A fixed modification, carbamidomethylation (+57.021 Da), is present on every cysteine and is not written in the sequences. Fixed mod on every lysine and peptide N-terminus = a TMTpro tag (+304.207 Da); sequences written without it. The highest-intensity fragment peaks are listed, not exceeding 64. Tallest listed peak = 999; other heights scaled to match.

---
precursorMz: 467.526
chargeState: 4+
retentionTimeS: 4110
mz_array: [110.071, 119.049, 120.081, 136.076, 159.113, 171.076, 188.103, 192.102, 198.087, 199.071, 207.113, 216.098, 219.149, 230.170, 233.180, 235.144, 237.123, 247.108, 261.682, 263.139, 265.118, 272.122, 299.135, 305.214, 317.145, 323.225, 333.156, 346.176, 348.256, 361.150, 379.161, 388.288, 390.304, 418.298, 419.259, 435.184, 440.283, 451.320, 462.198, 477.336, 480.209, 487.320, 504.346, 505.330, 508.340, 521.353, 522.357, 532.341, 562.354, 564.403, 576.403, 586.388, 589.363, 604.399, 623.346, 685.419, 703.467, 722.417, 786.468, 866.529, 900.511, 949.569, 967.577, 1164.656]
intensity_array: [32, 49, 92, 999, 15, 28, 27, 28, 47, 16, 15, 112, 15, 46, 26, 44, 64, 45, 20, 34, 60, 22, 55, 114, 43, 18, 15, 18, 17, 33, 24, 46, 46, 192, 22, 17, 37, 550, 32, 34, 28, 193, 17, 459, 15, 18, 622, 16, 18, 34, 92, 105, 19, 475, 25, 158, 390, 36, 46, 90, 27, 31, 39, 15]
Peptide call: LSVVYTNTYAK 99%
Share of listed intensity explained: 88%; Bond coverage: 10 of 10; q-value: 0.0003; Measured neutral mass: 1866.075 Da
Interpreted peaks: 136.08 (immonium Y) | 188.10 (internal TN-CO) | 198.09 (internal TN-H2O) | 216.10 (internal TN) | 235.14 (internal VY-CO) | 237.12 (internal YT-CO) | 247.11 (internal YT-H2O) | 261.68 (y2(2+)) | 263.14 (internal VY) | 265.12 (internal YT) | 299.14 (internal TNT-H2O) | 305.21 (tag ion) | 317.15 (internal TNT) | 361.15 (internal YTN-H2O) | 379.16 (internal YTN) | 390.30 (a1) | 418.30 (b1) | 451.32 (y1) | 477.34 (a2) | 480.21 (internal YTNT) | 487.32 (b2-H2O) | 504.35 (y2-H2O) | 505.33 (b2) | 522.36 (y2) | 576.40 (a3) | 586.39 (b3-H2O) | 604.40 (b3) | 623.35 (y8-H2O(2+)) | 685.42 (y3) | 703.47 (b4) | 786.47 (y4) | 866.53 (b5) | 900.51 (y5) | 949.57 (b6-H2O) | 967.58 (b6) | 1164.66 (b8-H2O)

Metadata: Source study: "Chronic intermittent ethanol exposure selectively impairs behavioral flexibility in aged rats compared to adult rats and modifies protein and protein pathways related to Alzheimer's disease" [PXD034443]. Derived from Rattus norvegicus. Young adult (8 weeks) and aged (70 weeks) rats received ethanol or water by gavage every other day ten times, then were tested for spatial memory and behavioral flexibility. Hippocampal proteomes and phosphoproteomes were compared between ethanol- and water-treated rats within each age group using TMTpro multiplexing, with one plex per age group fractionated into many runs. Sample details: material: hippocampus; time: young adult (8 weeks old at start); tmt mix: ethanol gavage and water gavage rats; fraction: 18. The sample was digested using trypsin. The spectra were recorded on Q Exactive HF.